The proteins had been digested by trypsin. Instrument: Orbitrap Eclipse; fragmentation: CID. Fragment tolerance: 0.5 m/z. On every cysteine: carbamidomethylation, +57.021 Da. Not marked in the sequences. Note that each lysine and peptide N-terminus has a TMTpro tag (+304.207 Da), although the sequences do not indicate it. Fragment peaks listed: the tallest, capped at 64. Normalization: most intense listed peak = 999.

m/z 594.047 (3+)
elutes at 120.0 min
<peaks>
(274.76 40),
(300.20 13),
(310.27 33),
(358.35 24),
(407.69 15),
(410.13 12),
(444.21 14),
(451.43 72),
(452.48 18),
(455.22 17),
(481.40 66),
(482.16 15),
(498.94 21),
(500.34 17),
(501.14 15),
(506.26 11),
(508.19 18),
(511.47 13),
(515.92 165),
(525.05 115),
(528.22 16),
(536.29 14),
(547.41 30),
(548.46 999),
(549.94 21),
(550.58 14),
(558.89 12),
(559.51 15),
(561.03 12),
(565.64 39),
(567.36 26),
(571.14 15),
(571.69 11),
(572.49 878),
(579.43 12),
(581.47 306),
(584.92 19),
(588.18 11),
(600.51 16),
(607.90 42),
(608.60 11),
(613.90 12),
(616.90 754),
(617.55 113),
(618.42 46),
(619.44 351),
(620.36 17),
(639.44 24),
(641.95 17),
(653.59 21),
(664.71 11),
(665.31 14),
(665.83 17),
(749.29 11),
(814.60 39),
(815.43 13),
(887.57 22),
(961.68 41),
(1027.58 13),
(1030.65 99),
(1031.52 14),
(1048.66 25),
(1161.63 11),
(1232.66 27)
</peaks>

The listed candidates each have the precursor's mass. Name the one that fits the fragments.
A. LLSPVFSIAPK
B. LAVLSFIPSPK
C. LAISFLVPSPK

The answer is A.

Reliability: near certain
Peak assignments:
m/z 451.43: y1
m/z 548.46: y2
m/z 274.76: y2^2
m/z 619.44: y3
m/z 310.27: y3^2
m/z 814.60: b5
m/z 961.68: b6
m/z 481.40: b6^2
m/z 1048.66: b7
m/z 525.05: b7^2
m/z 581.47: b8^2
m/z 616.90: b9^2
m/z 1030.65: b7-H2O
m/z 515.92: b7-H2O^2
m/z 572.49: b8-H2O^2
m/z 607.90: b9-H2O^2
m/z 452.48: y1 isotope
m/z 620.36: y3 isotope
m/z 815.43: b5 isotope
m/z 1031.52: b7-H2O isotope